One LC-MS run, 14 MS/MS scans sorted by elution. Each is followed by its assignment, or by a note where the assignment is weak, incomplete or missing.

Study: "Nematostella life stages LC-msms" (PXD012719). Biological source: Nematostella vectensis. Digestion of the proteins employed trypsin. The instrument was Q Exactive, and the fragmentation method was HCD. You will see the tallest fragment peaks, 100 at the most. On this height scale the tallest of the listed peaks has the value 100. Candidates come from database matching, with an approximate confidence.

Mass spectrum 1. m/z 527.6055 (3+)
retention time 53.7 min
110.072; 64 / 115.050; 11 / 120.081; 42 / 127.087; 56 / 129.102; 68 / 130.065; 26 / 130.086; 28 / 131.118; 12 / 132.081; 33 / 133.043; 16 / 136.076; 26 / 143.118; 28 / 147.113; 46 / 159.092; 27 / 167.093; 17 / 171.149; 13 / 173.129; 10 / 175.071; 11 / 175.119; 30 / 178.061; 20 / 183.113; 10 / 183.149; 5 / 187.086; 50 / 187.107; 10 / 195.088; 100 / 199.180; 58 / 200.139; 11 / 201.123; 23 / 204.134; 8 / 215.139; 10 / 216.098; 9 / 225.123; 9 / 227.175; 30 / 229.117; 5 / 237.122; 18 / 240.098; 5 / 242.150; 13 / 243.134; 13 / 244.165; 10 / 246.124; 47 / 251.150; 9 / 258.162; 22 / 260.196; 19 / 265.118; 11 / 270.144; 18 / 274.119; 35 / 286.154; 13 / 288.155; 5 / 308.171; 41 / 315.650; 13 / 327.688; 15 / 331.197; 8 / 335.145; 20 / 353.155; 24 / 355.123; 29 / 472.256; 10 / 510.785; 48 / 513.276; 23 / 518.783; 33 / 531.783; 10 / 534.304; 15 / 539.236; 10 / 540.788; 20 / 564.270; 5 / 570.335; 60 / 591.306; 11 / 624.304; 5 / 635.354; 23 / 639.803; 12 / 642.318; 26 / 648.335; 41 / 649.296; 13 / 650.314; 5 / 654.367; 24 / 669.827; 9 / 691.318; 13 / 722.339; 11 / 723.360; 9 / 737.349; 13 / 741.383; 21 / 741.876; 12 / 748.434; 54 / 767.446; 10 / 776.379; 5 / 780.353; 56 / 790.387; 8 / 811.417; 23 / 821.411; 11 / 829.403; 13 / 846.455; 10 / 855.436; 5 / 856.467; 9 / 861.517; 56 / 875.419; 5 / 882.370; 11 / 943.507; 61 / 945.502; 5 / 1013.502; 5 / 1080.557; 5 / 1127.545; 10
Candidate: VWSQHPGEEATVIK (prob. 0.90)
Theoretical neutral mass: 1579.7995 Da; Backbone bonds with an ion: 6 of 13; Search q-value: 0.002; Observed mass: 1579.795 Da
Interpreted peaks: y(1) 147.11, y(2) 260.20, y(8) 846.46, y(9) 943.51, y(9)^2 472.26, y(10) 1080.56, y(10)^2 540.79, y(12)^2 648.34, b(2) 286.15, y(1)-H2O 129.10, y(1)-NH3 130.09, y(10)-H2O^2 531.78, a(2) 258.16, imm H 110.07, imm W 159.09

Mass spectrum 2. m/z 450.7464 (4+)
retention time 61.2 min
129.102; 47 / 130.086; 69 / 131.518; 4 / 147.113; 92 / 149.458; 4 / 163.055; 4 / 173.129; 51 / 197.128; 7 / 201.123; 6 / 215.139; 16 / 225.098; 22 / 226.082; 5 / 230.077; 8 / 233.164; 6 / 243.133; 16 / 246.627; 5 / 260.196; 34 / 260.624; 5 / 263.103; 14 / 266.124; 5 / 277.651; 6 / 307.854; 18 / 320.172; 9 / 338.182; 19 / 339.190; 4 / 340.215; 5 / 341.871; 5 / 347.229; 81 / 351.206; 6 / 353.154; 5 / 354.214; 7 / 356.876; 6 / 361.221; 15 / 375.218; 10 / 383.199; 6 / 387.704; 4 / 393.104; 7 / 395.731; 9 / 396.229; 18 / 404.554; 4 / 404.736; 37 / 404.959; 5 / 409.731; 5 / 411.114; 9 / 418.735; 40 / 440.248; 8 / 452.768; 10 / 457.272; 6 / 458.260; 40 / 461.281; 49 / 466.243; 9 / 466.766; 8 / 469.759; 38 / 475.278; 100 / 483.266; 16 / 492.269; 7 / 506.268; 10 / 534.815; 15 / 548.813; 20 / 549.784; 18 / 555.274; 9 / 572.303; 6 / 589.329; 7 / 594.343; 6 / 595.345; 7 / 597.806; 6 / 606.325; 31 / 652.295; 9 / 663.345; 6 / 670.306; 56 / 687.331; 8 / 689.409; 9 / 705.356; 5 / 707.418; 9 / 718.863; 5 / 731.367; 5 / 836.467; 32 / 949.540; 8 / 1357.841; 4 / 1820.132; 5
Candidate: not identified
Observed mass: 1798.956 Da

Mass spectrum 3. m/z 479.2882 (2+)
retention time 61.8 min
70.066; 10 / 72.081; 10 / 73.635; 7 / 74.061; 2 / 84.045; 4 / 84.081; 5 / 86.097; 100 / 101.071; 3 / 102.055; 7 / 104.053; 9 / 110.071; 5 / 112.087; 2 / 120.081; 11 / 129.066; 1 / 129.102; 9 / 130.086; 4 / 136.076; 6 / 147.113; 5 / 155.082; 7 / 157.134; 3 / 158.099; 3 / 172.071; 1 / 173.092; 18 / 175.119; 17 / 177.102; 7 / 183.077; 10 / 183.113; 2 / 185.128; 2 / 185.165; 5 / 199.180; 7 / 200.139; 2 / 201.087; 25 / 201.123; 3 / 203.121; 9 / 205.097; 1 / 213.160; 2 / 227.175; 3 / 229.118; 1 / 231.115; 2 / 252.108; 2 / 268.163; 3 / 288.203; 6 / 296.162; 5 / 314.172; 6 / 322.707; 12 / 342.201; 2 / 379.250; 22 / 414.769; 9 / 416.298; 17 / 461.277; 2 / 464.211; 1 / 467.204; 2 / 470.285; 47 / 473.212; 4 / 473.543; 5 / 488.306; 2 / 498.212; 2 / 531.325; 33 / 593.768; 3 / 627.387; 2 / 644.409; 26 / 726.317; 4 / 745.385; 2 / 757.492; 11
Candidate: EAILRDLK (prob. 0.35) or EAILDRLK (prob. 0.35)
Observed mass: 956.562 Da
Interpreted peaks, taking the likeliest candidate: y(1) 147.11, y(4) 531.33, y(5) 644.41, y(5)^2 322.71, y(6) 757.49, y(6)^2 379.25, y(7)^2 414.77, b(2) 201.09, b(3) 314.17, y(1)-H2O 129.10, y(1)-NH3 130.09, y(5)-NH3 627.39, b(2)-H2O 183.08, b(3)-H2O 296.16, a(1) 102.06, a(2) 173.09, prec-H2O^2 470.29, int(AI-CO) 157.13, int(AI) 185.13, int(IL-CO) 199.18, int(DL-CO) 201.12, int(IL) 227.18, int(DL) 229.12, imm E-H2O 84.05, imm K-NH3 84.08, imm L/I 86.10, imm R-NH3 112.09

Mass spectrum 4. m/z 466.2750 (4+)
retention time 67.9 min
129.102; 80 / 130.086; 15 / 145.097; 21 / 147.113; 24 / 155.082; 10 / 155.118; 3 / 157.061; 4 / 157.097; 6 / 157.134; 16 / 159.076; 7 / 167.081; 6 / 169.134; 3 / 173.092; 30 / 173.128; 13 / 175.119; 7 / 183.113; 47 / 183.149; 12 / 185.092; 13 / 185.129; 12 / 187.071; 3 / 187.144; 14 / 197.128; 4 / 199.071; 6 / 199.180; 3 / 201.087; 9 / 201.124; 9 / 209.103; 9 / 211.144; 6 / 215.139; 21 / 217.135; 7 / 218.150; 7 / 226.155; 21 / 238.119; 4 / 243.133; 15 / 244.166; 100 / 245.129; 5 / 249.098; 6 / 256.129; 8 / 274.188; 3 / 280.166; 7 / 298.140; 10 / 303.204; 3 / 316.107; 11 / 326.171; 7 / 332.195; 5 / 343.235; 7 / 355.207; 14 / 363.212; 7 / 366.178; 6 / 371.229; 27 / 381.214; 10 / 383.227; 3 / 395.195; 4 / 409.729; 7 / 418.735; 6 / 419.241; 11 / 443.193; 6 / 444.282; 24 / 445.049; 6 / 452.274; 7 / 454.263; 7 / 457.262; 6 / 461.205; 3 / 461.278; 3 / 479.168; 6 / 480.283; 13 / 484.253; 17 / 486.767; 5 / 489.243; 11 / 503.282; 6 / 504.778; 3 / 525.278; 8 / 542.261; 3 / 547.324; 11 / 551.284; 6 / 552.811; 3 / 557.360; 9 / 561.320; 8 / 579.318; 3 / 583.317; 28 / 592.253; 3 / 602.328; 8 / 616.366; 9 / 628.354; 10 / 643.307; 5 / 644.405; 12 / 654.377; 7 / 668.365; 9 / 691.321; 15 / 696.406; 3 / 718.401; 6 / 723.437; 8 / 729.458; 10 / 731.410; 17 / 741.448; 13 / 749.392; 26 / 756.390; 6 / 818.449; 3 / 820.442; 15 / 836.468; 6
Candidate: no confident match
Observed mass: 1861.071 Da

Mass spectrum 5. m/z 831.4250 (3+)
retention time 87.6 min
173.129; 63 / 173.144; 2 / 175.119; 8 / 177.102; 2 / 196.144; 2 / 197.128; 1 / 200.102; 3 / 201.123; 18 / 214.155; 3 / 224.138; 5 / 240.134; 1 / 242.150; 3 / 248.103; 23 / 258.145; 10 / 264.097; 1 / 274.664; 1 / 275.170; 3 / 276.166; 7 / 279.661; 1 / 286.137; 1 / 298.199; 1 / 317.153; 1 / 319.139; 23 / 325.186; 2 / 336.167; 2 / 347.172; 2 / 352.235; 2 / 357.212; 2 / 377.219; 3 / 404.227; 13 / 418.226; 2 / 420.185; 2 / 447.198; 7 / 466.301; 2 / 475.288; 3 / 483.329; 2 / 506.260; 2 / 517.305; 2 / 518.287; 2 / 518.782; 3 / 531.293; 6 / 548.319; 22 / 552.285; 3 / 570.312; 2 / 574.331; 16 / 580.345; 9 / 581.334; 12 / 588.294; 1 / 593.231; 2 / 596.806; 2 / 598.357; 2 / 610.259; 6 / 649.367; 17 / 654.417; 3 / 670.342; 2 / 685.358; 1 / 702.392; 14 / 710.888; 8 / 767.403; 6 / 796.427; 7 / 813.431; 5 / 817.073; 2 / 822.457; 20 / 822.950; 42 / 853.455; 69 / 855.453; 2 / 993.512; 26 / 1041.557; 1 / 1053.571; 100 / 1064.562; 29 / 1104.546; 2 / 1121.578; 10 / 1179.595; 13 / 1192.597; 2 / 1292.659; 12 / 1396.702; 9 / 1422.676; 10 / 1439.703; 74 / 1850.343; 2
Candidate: unidentified
Observed mass: 2491.253 Da

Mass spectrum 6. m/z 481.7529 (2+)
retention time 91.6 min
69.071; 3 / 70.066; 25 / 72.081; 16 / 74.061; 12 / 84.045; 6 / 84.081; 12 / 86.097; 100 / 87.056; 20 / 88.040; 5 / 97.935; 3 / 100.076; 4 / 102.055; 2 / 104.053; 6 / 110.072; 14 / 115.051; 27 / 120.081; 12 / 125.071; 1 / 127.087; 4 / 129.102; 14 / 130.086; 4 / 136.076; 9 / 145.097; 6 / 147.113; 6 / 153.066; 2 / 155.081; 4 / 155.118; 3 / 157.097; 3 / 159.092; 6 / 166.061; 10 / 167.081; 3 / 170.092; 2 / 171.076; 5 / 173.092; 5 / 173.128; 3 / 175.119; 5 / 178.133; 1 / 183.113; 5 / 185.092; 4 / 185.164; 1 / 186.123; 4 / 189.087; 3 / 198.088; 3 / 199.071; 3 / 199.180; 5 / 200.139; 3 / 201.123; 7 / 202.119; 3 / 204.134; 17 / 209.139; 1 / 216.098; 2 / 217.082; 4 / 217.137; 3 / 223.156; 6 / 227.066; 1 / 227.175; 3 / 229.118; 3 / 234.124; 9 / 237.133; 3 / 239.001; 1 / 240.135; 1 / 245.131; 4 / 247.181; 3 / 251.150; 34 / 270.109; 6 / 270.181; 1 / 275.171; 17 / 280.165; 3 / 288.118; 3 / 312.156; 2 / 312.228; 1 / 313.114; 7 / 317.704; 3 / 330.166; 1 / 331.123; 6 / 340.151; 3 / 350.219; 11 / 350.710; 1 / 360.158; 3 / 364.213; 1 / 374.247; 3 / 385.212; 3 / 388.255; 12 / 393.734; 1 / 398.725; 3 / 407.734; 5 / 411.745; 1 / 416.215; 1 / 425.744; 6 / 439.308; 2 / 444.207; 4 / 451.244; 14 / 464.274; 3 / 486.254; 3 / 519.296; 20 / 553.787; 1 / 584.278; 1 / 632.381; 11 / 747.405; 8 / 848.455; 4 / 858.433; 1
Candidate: NTDLSERK (prob. 0.55)
Observed mass: 961.491 Da
Interpreted peaks: y(1) 147.11, y(4) 519.30, y(5) 632.38, y(6) 747.41, y(7) 848.46, b(2) 216.10, b(3) 331.12, b(4) 444.21, y(1)-H2O 129.10, y(1)-NH3 130.09, y(7)-NH3^2 416.22, b(2)-H2O 198.09, b(2)-NH3 199.07, b(3)-H2O 313.11, a(1) 87.06, int(TDL-H2O) 312.16, int(TDL) 330.17, imm T 74.06, imm E-H2O 84.05, imm K-NH3 84.08, imm L/I 86.10, imm D 88.04, imm E 102.06

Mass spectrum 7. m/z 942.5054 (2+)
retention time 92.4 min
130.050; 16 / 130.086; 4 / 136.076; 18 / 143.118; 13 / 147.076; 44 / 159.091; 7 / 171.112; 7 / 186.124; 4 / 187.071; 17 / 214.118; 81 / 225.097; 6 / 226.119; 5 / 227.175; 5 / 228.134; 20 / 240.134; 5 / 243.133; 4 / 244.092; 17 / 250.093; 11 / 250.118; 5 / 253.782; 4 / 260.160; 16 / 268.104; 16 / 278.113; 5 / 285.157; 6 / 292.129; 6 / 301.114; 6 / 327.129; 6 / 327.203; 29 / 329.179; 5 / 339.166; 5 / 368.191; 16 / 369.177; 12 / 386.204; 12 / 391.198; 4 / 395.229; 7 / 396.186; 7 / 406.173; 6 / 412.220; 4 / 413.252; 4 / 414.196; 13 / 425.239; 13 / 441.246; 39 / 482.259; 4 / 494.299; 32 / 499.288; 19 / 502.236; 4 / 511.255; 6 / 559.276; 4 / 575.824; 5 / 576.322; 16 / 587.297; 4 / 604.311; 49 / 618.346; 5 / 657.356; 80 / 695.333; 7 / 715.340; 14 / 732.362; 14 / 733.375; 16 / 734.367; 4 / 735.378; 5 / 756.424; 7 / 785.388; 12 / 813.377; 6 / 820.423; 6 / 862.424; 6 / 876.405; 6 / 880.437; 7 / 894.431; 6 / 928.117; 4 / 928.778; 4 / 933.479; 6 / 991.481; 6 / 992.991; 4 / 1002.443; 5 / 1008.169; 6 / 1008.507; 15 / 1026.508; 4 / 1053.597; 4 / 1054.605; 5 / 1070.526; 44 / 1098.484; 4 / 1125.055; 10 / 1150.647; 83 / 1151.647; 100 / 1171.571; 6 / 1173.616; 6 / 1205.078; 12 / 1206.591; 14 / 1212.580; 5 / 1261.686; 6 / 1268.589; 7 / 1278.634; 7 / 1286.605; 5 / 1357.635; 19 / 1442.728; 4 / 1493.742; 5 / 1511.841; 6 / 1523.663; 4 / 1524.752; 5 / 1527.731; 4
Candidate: no peptide assigned
Observed mass: 1882.996 Da

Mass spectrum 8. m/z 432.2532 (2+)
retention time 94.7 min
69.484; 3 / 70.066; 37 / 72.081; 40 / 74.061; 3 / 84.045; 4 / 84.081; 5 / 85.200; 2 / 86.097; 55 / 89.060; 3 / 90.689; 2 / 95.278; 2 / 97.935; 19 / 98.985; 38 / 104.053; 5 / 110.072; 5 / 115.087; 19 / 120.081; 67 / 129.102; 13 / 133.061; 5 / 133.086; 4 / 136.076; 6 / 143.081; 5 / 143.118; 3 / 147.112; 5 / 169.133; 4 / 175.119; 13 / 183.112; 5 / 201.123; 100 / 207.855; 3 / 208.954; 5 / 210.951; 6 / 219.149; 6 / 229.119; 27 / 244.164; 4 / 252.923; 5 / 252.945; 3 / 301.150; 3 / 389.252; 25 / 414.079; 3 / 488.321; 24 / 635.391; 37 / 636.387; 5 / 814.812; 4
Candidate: DLFVTLR (prob. 0.45)
Observed mass: 862.492 Da
Interpreted peaks: y(1) 175.12, y(3) 389.25, y(4) 488.32, y(5) 635.39, b(2) 229.12, a(2) 201.12, imm V 72.08, imm T 74.06, imm L/I 86.10, imm F 120.08

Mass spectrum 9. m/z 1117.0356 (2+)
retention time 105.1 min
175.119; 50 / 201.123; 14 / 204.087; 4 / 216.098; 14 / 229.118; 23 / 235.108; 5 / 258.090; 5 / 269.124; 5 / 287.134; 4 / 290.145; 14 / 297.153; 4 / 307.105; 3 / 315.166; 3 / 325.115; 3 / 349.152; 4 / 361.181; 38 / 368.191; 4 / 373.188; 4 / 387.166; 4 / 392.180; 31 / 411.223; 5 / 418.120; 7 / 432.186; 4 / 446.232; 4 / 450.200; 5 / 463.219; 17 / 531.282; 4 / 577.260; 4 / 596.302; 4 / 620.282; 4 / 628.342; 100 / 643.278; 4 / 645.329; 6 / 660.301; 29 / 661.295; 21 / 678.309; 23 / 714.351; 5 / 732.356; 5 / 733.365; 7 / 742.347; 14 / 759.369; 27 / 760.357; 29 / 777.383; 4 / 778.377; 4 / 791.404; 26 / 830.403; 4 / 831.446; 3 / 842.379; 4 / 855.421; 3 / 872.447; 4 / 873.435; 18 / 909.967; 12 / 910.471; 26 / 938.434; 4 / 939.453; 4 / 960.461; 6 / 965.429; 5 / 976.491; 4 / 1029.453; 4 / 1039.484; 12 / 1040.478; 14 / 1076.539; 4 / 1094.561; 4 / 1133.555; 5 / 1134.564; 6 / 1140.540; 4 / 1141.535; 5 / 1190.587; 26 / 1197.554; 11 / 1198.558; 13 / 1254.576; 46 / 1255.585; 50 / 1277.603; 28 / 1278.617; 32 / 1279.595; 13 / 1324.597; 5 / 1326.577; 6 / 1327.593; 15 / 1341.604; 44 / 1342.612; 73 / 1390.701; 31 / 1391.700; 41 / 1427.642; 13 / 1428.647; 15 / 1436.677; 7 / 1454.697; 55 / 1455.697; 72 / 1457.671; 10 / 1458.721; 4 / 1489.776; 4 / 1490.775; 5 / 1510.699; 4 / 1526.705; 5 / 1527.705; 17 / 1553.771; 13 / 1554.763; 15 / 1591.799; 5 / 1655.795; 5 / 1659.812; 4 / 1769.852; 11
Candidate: unidentified
Observed mass: 2232.057 Da

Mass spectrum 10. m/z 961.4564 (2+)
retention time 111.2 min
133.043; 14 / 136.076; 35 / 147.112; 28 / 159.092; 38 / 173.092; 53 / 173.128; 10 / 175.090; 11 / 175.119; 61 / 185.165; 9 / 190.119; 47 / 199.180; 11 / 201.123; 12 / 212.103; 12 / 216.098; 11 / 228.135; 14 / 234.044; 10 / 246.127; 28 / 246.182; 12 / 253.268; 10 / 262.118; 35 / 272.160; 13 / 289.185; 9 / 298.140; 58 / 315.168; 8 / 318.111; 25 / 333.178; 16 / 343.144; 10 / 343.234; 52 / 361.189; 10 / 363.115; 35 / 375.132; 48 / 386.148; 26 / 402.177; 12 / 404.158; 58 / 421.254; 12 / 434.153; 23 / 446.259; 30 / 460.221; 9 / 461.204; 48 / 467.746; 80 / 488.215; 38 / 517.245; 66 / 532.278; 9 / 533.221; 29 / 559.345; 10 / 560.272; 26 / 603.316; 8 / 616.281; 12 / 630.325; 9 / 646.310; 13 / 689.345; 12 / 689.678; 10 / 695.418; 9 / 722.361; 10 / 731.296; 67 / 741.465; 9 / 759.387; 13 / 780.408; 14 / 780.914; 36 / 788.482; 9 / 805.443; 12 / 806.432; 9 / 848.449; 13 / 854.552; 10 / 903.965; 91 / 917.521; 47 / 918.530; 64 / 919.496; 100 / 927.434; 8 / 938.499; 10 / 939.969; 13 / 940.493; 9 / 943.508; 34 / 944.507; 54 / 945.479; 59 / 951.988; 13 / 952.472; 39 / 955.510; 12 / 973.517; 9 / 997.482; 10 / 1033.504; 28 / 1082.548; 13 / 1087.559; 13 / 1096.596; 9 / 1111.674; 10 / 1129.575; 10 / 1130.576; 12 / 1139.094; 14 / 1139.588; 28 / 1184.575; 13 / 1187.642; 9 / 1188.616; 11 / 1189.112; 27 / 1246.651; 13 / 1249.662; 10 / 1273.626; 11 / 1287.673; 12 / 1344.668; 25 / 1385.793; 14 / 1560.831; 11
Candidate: unassigned
Observed mass: 1920.898 Da

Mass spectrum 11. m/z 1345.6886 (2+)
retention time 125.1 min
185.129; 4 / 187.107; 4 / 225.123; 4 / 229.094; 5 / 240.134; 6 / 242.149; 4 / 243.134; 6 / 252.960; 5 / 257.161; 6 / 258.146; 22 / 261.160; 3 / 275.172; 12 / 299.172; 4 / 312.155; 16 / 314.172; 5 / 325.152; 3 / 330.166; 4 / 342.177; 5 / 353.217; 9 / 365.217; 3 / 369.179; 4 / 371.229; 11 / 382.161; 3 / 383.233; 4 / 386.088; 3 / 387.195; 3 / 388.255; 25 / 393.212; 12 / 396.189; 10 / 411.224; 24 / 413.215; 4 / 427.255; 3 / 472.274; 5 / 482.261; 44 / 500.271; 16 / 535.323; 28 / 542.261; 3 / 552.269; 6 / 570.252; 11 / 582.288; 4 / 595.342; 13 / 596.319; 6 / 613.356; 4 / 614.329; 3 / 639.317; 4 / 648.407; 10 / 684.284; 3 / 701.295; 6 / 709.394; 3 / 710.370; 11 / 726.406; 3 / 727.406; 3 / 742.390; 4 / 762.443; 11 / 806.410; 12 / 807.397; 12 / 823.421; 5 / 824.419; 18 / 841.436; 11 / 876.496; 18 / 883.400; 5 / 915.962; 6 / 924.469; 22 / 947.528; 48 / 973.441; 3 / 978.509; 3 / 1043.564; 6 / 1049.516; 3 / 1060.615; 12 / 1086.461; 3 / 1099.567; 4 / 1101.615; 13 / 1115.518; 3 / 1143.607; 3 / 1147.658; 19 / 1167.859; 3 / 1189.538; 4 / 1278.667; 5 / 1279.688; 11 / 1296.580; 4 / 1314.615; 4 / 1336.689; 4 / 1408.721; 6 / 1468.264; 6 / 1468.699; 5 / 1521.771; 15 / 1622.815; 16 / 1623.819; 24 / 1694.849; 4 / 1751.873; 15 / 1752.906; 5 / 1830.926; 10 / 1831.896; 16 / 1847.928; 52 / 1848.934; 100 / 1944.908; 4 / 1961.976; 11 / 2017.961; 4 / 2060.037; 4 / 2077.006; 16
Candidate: no reliable match
Observed mass: 2689.363 Da

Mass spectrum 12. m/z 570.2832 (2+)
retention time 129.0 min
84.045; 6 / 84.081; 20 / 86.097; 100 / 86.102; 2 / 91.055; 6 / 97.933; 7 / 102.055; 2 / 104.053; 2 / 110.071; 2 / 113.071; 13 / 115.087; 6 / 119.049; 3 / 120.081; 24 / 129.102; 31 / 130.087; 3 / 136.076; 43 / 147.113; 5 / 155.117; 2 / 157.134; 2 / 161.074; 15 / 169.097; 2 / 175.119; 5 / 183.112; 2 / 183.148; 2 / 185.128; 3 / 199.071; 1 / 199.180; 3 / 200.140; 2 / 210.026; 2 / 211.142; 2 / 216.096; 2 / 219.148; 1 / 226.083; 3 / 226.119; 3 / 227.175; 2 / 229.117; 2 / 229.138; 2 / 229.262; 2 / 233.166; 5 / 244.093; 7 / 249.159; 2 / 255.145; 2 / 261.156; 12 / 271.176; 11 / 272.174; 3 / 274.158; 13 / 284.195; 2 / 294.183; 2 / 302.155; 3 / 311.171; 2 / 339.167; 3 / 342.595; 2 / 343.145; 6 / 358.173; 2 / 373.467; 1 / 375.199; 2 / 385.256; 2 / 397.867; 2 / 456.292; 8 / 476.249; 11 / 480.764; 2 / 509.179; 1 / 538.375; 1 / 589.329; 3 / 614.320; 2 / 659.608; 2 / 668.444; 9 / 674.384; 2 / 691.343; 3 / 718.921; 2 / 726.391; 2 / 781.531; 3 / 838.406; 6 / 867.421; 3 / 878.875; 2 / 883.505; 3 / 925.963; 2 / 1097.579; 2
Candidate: not identified
Observed mass: 1138.552 Da

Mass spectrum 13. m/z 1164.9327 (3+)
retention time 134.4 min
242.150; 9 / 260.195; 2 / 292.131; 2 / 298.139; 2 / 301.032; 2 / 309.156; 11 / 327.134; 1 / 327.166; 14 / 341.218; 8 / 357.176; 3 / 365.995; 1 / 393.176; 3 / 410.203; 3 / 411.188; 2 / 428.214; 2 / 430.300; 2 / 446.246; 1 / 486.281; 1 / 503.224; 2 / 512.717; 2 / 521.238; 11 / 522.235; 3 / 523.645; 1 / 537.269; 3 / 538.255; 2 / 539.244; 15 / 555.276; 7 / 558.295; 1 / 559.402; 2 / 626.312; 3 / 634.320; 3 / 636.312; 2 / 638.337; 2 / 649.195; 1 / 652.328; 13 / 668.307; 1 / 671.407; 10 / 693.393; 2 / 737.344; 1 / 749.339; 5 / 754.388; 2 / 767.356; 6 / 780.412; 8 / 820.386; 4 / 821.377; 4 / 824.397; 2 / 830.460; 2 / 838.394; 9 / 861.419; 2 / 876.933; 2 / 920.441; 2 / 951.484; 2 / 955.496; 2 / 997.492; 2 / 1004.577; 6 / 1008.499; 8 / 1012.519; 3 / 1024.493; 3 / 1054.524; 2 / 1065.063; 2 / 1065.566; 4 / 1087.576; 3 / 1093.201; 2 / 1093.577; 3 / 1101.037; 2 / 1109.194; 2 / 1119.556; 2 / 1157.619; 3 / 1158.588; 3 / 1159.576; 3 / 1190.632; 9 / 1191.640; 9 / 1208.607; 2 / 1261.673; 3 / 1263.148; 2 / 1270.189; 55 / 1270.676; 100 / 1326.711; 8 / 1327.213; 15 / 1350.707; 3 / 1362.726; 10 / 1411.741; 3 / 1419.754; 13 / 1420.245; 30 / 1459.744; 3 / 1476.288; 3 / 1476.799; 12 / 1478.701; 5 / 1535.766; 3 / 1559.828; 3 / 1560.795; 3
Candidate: unknown
Observed mass: 3491.776 Da

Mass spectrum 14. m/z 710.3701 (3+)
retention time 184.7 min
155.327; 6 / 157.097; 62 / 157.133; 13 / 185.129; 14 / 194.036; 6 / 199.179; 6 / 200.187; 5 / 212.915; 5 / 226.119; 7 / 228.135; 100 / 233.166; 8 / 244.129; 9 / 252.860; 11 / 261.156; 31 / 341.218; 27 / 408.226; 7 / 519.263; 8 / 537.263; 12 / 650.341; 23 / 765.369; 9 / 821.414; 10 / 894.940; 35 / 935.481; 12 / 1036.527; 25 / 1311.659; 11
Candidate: unidentified
Observed mass: 2128.088 Da